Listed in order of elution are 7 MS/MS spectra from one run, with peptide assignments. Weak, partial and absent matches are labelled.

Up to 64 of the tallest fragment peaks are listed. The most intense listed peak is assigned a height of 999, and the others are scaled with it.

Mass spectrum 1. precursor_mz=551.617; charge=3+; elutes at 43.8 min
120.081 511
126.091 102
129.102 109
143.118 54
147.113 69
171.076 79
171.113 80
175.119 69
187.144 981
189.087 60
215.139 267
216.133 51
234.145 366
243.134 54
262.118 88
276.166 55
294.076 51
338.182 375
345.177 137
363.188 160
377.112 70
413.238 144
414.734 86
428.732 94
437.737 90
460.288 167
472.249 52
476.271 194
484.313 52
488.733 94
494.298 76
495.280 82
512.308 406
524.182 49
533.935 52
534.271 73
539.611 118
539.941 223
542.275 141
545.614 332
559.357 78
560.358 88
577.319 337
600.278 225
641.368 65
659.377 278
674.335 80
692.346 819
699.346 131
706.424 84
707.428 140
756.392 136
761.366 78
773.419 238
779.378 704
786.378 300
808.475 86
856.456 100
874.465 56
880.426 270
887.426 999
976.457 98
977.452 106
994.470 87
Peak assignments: 147.113 y1 +K | 234.145 y2 +S | 363.188 y3 +E | 476.271 y4 +L | 577.319 y5 +T | 692.346 y6 +D | 779.378 y7 +S | 880.426 y8 +T | 994.470 y9 +N | 171.113 b1 +(ac)-K | 413.238 b3 +LE | 512.308 b4 +V | 659.377 b5 +F | 773.419 b6 +N | 874.465 b7 +T | 437.737 b7++ | 129.102 y1-H2O | 216.133 y2-H2O | 345.177 y3-H2O | 674.335 y6-H2O | 761.366 y7-H2O | 976.457 y9-H2O | 488.733 y9-H2O++ | 494.298 b4-H2O | 495.280 b4-NH3 | 641.368 b5-H2O | 756.392 b6-NH3 | 856.456 b7-H2O | 428.732 b7-H2O++ | 472.249 b8-H2O++ | 143.118 a1 | 484.313 a4 | 545.614 precursor-H2O+++ | 171.076 int TS-H2O | 187.144 int TL-CO | 189.087 int TS | 215.139 int TL | 243.134 int LE | 262.118 int FN | 120.081 F immonium
Top hit: (ac)-KLEVFNTSDTLESK
Reliability: probable
Chemical formula: C72H117N17O27
Order taken from the database: L2-E3

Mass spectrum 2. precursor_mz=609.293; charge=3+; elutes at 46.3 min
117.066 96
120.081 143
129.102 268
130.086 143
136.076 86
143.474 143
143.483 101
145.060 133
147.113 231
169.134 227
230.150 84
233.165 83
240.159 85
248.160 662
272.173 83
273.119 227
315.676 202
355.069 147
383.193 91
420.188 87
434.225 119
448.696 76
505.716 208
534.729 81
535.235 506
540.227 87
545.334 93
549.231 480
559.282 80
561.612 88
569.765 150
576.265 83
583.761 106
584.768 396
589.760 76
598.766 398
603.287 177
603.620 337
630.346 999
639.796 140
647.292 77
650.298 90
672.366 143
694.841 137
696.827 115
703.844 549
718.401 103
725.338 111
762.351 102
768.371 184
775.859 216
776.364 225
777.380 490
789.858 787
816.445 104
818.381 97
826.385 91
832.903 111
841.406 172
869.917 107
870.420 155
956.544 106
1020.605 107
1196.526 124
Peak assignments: 147.113 y1 +K | 248.160 y2 +T | 434.225 y4 +GE | 630.346 y6 +PV | 315.676 y6++ | 816.445 y8 +SV | 703.844 y13++ | 777.380 y14++ +F | 841.406 y15++ +Q | 869.917 y16++ +G | 145.060 b2 +SG | 273.119 b3 +Q | 420.188 b4 +F | 1196.526 b11 | 129.102 y1-H2O | 130.086 y1-NH3 | 230.150 y2-H2O | 694.841 y13-H2O++ | 768.371 y14-H2O++ | 832.903 y15-NH3++ | 117.066 a2 | 603.287 precursor-H2O+++ | 603.620 precursor-NH3+++ | 383.193 int PVGE | 120.081 F immonium | 870.420 y16++ M+1
Top hit: SGQFPVIENSVPVGETK with a calcium ion in place of two protons (+37.947 Da); the site is not settled
Reliability: probable

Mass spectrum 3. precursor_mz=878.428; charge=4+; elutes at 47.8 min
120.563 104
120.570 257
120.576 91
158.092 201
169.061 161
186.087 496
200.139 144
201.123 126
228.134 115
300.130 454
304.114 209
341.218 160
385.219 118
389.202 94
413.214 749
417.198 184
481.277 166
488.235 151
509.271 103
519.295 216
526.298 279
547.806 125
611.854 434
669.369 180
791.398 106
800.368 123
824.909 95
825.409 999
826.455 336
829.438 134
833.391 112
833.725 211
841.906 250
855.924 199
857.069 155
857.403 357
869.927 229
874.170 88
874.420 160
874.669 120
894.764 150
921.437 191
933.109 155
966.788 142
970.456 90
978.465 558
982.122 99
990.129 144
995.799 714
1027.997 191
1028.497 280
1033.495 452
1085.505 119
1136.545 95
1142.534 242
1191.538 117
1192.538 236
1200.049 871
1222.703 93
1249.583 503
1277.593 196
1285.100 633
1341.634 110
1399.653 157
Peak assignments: 519.295 y10++ | 1222.703 y11 +K(cam) | 611.854 y11++ | 669.369 y12++ +D | 791.398 y14++ +ED | 855.924 y15++ +E | 921.437 y16++ +M | 978.465 y17++ +N | 1027.997 y18++ +V | 1085.505 y19++ +D | 1142.534 y20++ +N | 1200.049 y21++ +D | 800.368 y21+++ | 1249.583 y22++ +V | 833.391 y22+++ | 1285.100 y23++ +A | 857.069 y23+++ | 1341.634 y24++ +I | 894.764 y24+++ | 933.109 y25+++ +D | 966.788 y26+++ +T | 995.799 y27+++ +S | 1033.495 y28+++ +I | 186.087 b2 +NA | 300.130 b3 +N | 413.214 b4 +L | 526.298 b5 +I | 990.129 b27+++ | 385.219 y7-NH3++ | 1191.538 y21-NH3++ | 169.061 b2-NH3 | 509.271 b5-NH3 | 158.092 a2 | 874.170 precursor-NH3++++ | 200.139 int NL-CO | 201.123 int IS | 228.134 int NL | 304.114 int STD | 341.218 int NLI | 417.198 int ISTD | 833.725 y22+++ M+1 | 857.403 y23+++ M+1 | 874.420 precursor-NH3++++ M+1 | 874.669 precursor-NH3++++ M+2 | 1028.497 y18++ M+1
Top hit: NANLISTDIAVDNDVNMEEDDK(cam)PGPSRPATVR
Reliability: uncertain

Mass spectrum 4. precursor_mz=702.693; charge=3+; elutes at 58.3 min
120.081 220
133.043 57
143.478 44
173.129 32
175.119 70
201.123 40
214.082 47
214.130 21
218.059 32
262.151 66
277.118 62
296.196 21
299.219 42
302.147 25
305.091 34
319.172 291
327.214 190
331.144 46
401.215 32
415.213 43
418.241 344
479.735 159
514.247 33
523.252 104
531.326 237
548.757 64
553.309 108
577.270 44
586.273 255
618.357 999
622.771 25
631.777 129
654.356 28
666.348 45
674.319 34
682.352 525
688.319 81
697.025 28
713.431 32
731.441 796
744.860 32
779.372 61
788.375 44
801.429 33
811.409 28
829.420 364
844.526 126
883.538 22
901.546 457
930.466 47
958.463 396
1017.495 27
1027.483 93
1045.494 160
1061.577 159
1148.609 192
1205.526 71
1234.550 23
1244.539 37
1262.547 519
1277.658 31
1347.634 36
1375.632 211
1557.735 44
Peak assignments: 175.119 y1 +R | 262.151 y2 +S | 319.172 y3 +G | 418.241 y4 +V | 531.326 y5 +I | 618.357 y6 +S | 731.441 y7 +L | 844.526 y8 +L | 901.546 y9 +G | 1061.577 y10 +C(cam) | 1148.609 y11 +S | 1277.658 y12 +E | 214.130 b1 +(cam)-R | 327.214 b2 +I | 553.309 b4 +PE | 682.352 b5 +E | 829.420 b6 +F | 415.213 b6++ | 958.463 b7 +E | 479.735 b7++ | 1045.494 b8 +S | 523.252 b8++ | 1205.526 b9 +C(cam) | 1262.547 b10 +G | 631.777 b10++ | 1375.632 b11 +L | 688.319 b11++ | 744.860 b12++ +L | 788.375 b13++ +S | 302.147 y3-NH3 | 401.215 y4-NH3 | 713.431 y7-H2O | 883.538 y9-H2O | 811.409 b6-H2O | 1027.483 b8-H2O | 514.247 b8-H2O++ | 1244.539 b10-H2O | 622.771 b10-H2O++ | 1557.735 b13-H2O | 779.372 b13-H2O++ | 299.219 a2 | 654.356 a5 | 801.429 a6 | 930.466 a7 | 1017.495 a8 | 1234.550 a10 | 1347.634 a11 | 173.129 int LS-CO | 201.123 int LS | 218.059 int C(cam)G | 277.118 int EF | 305.091 int SC(cam)G | 331.144 int C(cam)GL | 120.081 F immonium | 133.043 C(cam) immonium
Top hit: (cam)-RIPEEFESC(cam)GLLSIVGSR
Reliability: favoured

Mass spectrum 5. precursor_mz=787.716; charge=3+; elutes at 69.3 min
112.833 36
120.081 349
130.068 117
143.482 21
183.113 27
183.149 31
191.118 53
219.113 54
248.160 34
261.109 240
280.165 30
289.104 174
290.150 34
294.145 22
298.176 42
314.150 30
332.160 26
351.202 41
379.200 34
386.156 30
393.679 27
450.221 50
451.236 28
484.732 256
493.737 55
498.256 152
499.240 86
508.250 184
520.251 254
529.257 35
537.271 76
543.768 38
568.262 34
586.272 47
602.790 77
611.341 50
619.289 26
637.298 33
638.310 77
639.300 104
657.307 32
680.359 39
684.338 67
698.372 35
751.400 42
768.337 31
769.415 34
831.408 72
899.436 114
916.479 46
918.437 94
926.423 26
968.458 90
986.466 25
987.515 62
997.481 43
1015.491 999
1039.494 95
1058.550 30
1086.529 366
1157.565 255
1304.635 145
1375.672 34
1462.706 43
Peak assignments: 248.160 y2 +TK | 379.200 y3 +M | 537.271 y5 +SA | 684.338 y6 +F | 831.408 y7 +F | 918.437 y8 +S | 1015.491 y9 +P | 508.250 y9++ | 1086.529 y10 +A | 543.768 y10++ | 1157.565 y11 +A | 1304.635 y12 +F | 1375.672 y13 +A | 1462.706 y14 +S | 289.104 b2 +(+26)-MM | 386.156 b3 +P | 499.240 b4 +L | 586.272 b5 +S | 657.307 b6 +A | 899.436 b8 +EI | 986.466 b9 +S | 997.481 y9-H2O | 568.262 b5-H2O | 639.300 b6-H2O | 768.337 b7-H2O | 968.458 b9-H2O | 1039.494 b10-H2O | 130.068 a1 | 261.109 a2 | 191.118 int AF-CO | 219.113 int AF | 280.165 int PLS-H2O | 290.150 int AFA | 298.176 int PLS | 314.150 int PSF-H2O | 332.160 int PSF | 498.256 int PLSAE | 611.341 int PLSAEI | 637.298 int PSFFSA | 120.081 F immonium
Top hit: (+26)-MMPLSAEISAFAAPSFFSAMTK
Reliability: uncertain

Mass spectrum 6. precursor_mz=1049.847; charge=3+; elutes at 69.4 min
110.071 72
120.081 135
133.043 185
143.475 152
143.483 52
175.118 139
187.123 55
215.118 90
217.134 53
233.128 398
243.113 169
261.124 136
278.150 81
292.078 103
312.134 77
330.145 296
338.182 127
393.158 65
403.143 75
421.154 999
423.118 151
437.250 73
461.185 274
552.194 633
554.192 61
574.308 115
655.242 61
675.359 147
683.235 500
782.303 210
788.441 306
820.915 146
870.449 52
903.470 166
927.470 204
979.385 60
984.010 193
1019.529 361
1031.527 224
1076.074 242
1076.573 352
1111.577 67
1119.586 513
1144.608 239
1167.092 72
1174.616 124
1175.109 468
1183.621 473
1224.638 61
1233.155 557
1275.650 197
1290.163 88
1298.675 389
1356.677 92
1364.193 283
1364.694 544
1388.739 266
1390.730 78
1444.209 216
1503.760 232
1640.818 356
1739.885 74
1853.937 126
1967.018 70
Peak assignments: 175.118 y1 +R | 338.182 y2 +Y | 437.250 y3 +V | 574.308 y4 +H | 675.359 y5 +T | 788.441 y6 +I | 903.470 y7 +D | 1031.527 y8 +Q | 1144.608 y9 +L | 1275.650 y10 +M | 1388.739 y11 +L | 1503.760 y12 +D | 1640.818 y13 +H | 820.915 y13++ | 1739.885 y14 +V | 870.449 y14++ | 1853.937 y15 +N | 927.470 y15++ | 1967.018 y16 +I | 984.010 y16++ | 1019.529 y17++ +A | 1076.074 y18++ +L | 1119.586 y19++ +S | 1183.621 y20++ +Q | 1233.155 y21++ +V | 1298.675 y22++ +M | 1364.193 y23++ +M | 1444.209 y24++ +C(cam) | 261.124 b2 +(ac)-AF | 421.154 b3 +C(cam) | 552.194 b4 +M | 683.235 b5 +M | 782.303 b6 +V | 1174.616 y20-H2O++ | 1175.109 y20-NH3++ | 1224.638 y21-NH3++ | 1290.163 y22-NH3++ | 243.113 b2-H2O | 403.143 b3-H2O | 979.385 b8-H2O | 233.128 a2 | 393.158 a3 | 655.242 a5 | 292.078 int C(cam)M | 423.118 int C(cam)MM | 110.071 H immonium | 120.081 F immonium | 133.043 C(cam) immonium | 1076.573 y18++ M+1 | 1364.694 y23++ M+1
Top hit: (ac)-AFC(cam)MMVQSLAINVHDLMLQDITHVYR
Reliability: probable
Chemical formula: C138H219N37O39S4
Order taken from the database: A1-F2

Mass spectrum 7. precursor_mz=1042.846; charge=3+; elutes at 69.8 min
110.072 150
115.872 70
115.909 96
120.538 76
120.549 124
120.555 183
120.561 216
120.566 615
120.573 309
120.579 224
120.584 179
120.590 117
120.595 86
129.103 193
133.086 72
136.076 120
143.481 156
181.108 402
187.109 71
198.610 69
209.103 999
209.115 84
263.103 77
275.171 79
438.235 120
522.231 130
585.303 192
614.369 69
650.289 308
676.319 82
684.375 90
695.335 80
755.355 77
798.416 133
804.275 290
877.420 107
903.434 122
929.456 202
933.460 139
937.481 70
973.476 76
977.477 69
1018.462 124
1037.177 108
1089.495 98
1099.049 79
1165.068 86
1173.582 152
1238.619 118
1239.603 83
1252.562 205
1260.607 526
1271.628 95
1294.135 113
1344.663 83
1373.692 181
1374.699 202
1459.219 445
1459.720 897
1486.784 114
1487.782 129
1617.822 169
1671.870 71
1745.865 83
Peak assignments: 275.171 y2 +QK | 438.235 y3 +Y | 585.303 y4 +F | 684.375 y5 +V | 798.416 y6 +N | 929.456 y7 +M | 1173.582 y9 +ML | 1260.607 y10 +S | 1373.692 y11 +I | 1486.784 y12 +L | 1617.822 y13 +M | 1745.865 y14 +Q | 937.481 y15++ +K | 1238.619 y21++ | 1459.219 y25++ | 209.103 b2 +HA | 522.231 b5 +PTD | 650.289 b6 +Q | 903.434 b9 +PGV | 1018.462 b10 +D | 1089.495 b11 +A | 1252.562 b12 +Y | 933.460 b17++ | 1099.049 b20++ +SML | 1344.663 b24++ | 129.103 y1-H2O | 1294.135 y22-NH3++ | 181.108 a2 | 110.072 H immonium | 136.076 Y immonium | 1374.699 y11 M+1 | 1459.720 y25++ M+1 | 1487.782 y12 M+1
Top hit: HAPTDQPGVDAYKQMLISMLMNVFYQK picked at isotope +1
Reliability: secure
Chemical formula: C140H217N35O40S3
Order taken from the database: H1-A2, P3-D5, P7-V9, M19-L20, Q26-K27

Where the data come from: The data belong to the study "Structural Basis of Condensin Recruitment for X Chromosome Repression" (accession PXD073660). The sample was sourced from Caenorhabditis elegans. Sample details: treatment: BS3 cross-linking; dose: 0.5 mM BS3; extract: in-gel trypsin digest of cross-linked bands. Enzyme: trypsin. Analysis was carried out on Orbitrap Ascend.